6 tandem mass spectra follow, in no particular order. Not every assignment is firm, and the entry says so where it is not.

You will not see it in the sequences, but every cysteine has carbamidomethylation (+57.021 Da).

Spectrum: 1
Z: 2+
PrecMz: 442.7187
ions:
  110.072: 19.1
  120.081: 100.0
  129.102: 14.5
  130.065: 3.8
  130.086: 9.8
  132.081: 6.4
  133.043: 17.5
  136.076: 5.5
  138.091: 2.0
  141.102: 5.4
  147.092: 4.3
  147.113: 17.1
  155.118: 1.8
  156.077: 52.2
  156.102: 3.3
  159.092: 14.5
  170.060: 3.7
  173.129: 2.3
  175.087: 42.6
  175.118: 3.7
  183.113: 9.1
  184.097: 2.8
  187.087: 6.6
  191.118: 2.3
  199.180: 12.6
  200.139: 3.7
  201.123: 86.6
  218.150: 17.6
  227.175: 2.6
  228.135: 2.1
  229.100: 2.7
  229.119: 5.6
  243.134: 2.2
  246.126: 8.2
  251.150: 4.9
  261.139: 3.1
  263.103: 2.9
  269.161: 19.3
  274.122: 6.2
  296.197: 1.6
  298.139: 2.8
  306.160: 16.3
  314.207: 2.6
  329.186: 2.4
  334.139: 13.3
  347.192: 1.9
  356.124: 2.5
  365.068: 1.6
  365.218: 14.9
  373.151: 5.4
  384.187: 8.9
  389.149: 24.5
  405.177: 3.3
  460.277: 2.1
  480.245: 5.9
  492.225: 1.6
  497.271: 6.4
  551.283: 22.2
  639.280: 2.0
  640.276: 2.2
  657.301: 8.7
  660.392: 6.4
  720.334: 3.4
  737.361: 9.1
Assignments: {"120.081": "Imm-F", "129.102": "y1-H2O", "130.086": "y1-NH3", "147.113": "y1", "159.092": "Imm-W", "200.139": "y2-H2O", "201.123": "y2-NH3", "218.150": "y2", "263.103": "DF internal", "306.160": "a2", "334.139": "ADF internal", "365.218": "y3", "373.151": "WAD internal", "405.177": "ADFA internal", "480.245": "y4", "551.283": "y5", "720.334": "y6-NH3", "737.361": "y6"}
Possible identities:
  FWADFAK (high, 98%)
Calculated monoisotopic mass: 883.4228 Da
Intensity explained: 51%
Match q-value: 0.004

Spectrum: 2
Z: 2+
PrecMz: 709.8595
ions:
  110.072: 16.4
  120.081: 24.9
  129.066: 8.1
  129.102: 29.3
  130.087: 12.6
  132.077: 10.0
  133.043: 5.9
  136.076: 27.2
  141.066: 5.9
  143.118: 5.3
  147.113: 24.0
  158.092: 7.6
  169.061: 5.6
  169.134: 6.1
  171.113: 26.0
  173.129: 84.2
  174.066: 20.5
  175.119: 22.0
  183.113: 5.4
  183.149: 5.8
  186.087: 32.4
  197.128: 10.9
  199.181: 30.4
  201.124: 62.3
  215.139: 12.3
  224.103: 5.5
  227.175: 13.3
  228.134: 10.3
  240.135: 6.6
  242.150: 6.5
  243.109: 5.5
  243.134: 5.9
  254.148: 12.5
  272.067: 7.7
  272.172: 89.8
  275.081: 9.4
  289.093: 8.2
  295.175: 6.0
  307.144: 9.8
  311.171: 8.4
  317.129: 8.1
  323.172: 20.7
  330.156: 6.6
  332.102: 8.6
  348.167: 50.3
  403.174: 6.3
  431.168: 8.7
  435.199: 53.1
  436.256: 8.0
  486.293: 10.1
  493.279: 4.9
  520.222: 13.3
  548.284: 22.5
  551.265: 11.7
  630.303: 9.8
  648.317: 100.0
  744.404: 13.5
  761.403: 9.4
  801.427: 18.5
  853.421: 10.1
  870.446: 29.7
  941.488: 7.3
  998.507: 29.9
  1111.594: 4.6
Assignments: -
Possible identities: unassigned

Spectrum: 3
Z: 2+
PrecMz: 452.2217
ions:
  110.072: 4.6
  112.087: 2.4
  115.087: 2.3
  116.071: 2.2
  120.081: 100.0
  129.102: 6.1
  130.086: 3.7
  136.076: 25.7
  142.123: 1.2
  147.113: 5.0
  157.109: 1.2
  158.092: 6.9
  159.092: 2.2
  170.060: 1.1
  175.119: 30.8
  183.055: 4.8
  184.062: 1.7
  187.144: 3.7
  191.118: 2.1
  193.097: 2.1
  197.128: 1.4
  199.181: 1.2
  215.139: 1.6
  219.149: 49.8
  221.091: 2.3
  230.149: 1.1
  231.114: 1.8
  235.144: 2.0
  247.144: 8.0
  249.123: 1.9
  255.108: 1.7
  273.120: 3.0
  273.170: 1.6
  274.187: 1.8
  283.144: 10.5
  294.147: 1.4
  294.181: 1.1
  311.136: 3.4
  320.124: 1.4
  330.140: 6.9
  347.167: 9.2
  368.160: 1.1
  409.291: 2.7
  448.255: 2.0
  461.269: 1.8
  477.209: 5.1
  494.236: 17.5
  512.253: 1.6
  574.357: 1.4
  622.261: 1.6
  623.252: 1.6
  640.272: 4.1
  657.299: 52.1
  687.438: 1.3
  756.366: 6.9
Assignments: {"112.087": "Imm-R-NH3", "120.081": "Imm-F", "136.076": "Imm-Y", "157.109": "y1-H2O", "158.092": "y1-NH3", "175.119": "y1", "219.149": "a2", "247.144": "b2", "273.120": "y2-NH3", "320.124": "FGD internal", "330.140": "y3-NH3", "347.167": "y3", "368.160": "YFG internal", "477.209": "y4-NH3", "494.236": "y4", "640.272": "y5-NH3", "657.299": "y5", "756.366": "y6"}
Possible identities:
  FVYFGDR (fairly high, 90%)
Calculated monoisotopic mass: 902.4287 Da
Intensity explained: 78%
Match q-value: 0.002
Species: Spodoptera frugiperda

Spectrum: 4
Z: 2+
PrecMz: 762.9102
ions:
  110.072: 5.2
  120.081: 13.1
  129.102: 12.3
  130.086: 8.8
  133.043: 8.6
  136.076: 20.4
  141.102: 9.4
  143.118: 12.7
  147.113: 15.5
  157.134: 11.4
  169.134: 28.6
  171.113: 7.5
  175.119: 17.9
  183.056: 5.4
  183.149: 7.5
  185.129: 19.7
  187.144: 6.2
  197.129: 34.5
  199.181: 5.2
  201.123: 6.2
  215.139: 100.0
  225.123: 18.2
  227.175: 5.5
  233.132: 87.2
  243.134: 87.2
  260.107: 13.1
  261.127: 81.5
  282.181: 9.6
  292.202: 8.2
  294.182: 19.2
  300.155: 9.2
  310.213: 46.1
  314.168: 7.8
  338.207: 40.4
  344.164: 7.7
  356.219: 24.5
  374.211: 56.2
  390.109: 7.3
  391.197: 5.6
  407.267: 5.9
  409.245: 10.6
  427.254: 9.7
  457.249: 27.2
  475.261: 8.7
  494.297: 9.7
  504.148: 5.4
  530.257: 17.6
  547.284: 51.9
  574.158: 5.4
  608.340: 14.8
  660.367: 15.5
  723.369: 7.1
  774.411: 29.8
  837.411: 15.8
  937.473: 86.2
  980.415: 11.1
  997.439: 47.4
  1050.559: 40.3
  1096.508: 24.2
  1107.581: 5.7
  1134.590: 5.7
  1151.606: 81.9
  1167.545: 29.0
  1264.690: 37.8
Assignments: {"136.076": "Imm-Y", "175.119": "y1", "187.144": "LT-CO internal", "197.129": "b2-CH4SO", "199.181": "LL-CO internal", "215.139": "LT internal", "227.175": "LL internal", "233.132": "a2", "261.127": "b2", "310.213": "b3-CH4SO", "374.211": "b3", "391.197": "IYN internal", "457.249": "b4-H2O", "475.261": "b4", "530.257": "y5-NH3", "547.284": "y5", "660.367": "y6", "774.411": "y7", "937.473": "y8", "1050.559": "y9", "1134.590": "y10-NH3", "1151.606": "y10", "1264.690": "y11"}
Possible identities:
  M(ox)LLTIYNLPSSTR (high, 99%)
Calculated monoisotopic mass: 1523.8018 Da
Intensity explained: 58%
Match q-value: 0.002
Species: Spodoptera frugiperda

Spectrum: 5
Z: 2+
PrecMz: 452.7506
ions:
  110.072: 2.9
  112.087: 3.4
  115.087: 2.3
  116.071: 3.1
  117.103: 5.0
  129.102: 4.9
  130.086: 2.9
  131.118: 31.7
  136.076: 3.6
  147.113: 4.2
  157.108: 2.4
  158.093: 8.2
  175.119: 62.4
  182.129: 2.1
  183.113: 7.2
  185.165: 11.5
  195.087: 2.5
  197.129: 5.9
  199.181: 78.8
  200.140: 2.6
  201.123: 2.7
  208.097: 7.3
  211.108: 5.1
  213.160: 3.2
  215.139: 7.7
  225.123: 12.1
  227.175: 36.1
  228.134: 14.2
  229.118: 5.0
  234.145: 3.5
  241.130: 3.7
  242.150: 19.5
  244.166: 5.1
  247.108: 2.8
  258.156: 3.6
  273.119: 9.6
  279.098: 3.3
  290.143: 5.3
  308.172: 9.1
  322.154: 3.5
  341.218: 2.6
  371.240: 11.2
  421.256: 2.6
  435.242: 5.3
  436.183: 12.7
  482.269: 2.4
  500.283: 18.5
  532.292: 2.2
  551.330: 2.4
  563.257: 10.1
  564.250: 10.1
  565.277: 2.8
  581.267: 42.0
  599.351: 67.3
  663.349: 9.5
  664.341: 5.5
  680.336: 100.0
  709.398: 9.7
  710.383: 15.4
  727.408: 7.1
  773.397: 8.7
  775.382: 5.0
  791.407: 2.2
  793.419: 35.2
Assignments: {"112.087": "Imm-R-NH3", "157.108": "y1-H2O", "158.093": "y1-NH3", "175.119": "y1", "225.123": "b2-NH3", "242.150": "b2", "258.156": "y2-CH4SO", "322.154": "y2", "341.218": "b3", "371.240": "y3-CH4SO", "435.242": "y3", "500.283": "y4-CH4SO", "599.351": "y5-CH4SO", "663.349": "y5", "727.408": "y6-CH4SO", "773.397": "y6-H2O", "791.407": "y6"}
Possible identities:
  LQVEIM(ox)R (fairly high, 90%)
Calculated monoisotopic mass: 903.4848 Da
Intensity explained: 31%
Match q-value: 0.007

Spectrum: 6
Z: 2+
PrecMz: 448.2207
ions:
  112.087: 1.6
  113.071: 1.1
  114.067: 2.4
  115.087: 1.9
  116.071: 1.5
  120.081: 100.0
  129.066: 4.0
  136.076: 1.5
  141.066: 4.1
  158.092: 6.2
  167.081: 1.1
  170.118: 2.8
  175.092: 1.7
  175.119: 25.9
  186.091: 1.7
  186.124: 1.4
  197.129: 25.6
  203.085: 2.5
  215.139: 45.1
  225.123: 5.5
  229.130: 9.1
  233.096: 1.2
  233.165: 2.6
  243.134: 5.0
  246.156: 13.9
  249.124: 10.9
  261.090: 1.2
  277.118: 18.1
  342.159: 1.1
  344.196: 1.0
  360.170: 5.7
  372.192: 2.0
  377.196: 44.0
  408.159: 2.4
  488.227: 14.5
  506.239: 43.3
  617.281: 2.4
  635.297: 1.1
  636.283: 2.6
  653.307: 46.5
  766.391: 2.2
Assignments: {"112.087": "Imm-R-NH3", "120.081": "Imm-F", "158.092": "y1-NH3", "175.119": "y1", "203.085": "MA internal", "215.139": "a2", "225.123": "b2-H2O", "229.130": "y2-NH3", "233.096": "EM-CO internal", "243.134": "b2", "246.156": "y2", "249.124": "FE-CO internal", "261.090": "EM internal", "277.118": "FE internal", "360.170": "y3-NH3", "372.192": "b3-H2O", "377.196": "y3", "408.159": "FEM internal", "488.227": "y4-H2O", "506.239": "y4", "635.297": "y5-H2O", "636.283": "y5-NH3", "653.307": "y5", "766.391": "y6"}
Possible identities:
  ELFEMAR (high, 98%)
Calculated monoisotopic mass: 894.4269 Da
Intensity explained: 88%
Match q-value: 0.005

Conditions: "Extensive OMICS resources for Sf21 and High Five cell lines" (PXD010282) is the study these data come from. The study covers Spodoptera frugiperda and Trichoplusia ni. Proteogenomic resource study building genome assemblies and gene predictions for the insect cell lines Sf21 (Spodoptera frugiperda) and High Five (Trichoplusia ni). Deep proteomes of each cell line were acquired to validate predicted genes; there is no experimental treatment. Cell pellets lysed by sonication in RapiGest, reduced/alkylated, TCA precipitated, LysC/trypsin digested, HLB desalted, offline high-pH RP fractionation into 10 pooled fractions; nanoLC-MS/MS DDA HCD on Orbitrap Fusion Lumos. Peptides were generated by digestion with trypsin. Note that fragments of known charge are reported as if singly charged.